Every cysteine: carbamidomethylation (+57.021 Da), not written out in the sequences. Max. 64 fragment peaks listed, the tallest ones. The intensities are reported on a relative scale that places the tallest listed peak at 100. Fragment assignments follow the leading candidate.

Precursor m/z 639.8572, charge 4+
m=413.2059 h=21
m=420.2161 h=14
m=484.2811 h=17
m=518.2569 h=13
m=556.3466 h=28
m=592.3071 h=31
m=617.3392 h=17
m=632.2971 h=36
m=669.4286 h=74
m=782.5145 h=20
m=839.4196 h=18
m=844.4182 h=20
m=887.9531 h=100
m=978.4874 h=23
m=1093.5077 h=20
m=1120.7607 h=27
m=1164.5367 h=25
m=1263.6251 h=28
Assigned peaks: 413.2059 is PTDV internal, 420.2161 is y4, 556.3466 is b6, 592.3071 is y17³⁺, 632.2971 is y6, 669.4286 is b7, 782.5145 is b8, 839.4196 is y16²⁺, 887.9531 is y17²⁺, 978.4874 is y9, 1093.5077 is y10, 1164.5367 is y11, 1263.6251 is y12
Peptide matches:
1. AKGVSLLLPTDVVVADKFAPDAN[Deamidated]SK (very likely)
Molecular formula: C115H190N28O37 | Calculated mass: 2555.3847 Da | Share of listed intensity explained: 83% | From protein: Phosphoglycerate kinase 1, chloroplastic (PGK1, Q9LD57) | Residues: 335-359 | Organism: Arabidopsis thaliana | Measured neutral mass: 2555.400 Da

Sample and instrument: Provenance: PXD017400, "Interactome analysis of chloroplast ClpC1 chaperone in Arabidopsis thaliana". Taxonomy: Arabidopsis thaliana. The sample: material: rosette leaf, StrepTactin affinity eluate. enzyme=trypsin. MS/MS acquired on Q Exactive.